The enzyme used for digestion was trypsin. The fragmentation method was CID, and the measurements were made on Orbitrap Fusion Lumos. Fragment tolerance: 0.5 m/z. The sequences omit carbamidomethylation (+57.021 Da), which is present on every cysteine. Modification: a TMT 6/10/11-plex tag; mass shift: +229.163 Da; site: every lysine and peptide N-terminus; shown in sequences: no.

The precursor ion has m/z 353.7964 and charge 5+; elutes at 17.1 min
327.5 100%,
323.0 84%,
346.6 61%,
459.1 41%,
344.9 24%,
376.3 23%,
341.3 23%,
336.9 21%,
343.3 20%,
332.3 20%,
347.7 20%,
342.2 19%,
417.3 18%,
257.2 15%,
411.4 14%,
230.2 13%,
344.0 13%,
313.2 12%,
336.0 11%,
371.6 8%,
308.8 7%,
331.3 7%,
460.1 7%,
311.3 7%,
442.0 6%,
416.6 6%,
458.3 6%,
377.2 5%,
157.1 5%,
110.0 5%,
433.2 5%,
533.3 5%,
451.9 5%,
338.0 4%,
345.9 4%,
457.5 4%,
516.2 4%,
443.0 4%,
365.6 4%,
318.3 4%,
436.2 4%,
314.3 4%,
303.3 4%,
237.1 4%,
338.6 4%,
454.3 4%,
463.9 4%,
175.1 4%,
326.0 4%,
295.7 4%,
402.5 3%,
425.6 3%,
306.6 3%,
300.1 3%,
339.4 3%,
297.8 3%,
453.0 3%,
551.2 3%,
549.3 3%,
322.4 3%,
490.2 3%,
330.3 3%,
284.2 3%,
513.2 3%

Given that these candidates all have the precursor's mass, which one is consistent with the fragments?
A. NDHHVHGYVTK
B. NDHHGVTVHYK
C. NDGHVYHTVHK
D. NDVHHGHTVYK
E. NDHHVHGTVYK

Which one? C, NDGHVYHTVHK. Matched ions (b and y): 8 for A, 9 for B, 16 for C, 7 for D and 8 for E.

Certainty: good
Fragment assignments: y1 +K 376.3, y2 +H 513.2, y2++ 257.2, b1 +N 344.0, b2 +D 459.1, b2++ 230.2, b3 +G 516.2, b4++ +H 327.5, immonium H 110.0, y1 13C 377.2, b2 13C 460.1